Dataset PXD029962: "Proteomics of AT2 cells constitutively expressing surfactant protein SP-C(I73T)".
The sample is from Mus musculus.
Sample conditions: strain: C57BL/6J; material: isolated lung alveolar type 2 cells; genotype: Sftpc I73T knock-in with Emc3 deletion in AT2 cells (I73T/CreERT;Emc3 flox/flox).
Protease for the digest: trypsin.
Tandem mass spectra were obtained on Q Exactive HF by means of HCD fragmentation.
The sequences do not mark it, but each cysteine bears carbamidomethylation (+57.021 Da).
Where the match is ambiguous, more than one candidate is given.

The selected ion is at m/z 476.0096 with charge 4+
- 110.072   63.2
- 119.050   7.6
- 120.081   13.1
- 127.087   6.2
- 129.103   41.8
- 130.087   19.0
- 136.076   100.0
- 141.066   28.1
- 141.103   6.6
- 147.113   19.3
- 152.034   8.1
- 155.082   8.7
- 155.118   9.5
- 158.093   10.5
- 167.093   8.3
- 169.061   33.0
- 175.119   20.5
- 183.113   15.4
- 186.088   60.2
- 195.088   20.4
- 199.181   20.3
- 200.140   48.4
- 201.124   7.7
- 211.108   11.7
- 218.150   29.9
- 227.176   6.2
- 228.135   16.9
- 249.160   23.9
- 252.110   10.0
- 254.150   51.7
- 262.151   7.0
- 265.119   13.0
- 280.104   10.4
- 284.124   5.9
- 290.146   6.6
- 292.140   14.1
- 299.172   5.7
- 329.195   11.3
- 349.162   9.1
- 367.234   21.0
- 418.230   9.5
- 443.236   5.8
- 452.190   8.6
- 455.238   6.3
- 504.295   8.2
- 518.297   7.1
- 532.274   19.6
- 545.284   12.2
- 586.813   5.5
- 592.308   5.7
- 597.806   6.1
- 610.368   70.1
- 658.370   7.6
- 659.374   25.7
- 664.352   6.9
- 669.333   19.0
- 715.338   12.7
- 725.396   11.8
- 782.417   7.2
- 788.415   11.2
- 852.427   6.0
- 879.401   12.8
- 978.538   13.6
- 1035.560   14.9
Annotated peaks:
| m/z | ion |
|---|---|
| 147.11 | y1+ |
| 218.15 | y2+ |
| 418.23 | y4+ |
| 532.27 | y5+ |
| 669.33 | y6+ |
| 782.42 | y7+ |
| 978.54 | y9+ |
| 1035.56 | y10+ |
| 586.81 | y11++ |
| 186.09 | b2+ |
| 299.17 | b3+ |
| 129.10 | y1-H2O+ |
| 130.09 | y1-NH3+ |
| 200.14 | y2-H2O+ |
| 201.12 | y2-NH3+ |
| 169.06 | b2-NH3+ |
| 158.09 | a2+ |
| 252.11 | internal GHG |
| 254.15 | internal GPV |
| 292.14 | internal PGH |
| 349.16 | internal PGHG |
| 367.23 | internal GPVI |
| 452.19 | internal HNAE |
| 545.28 | internal PGHGPV |
| 110.07 | imm H |
| 136.08 | imm Y |
Top hit: ANIIYPGHGPVIHNAEAK
Match confidence: 0.99
Modifications: none
Molecular formula: C86H133N25O24
Theoretical neutral mass: 1899.9955 Da
Explained intensity: 57%
Backbone bonds with an ion: 11 of 17
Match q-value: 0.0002
Measured neutral mass: 1900.009 Da
Order taken from the database: A1-N2, I4-G7, P10-V11, A15-E16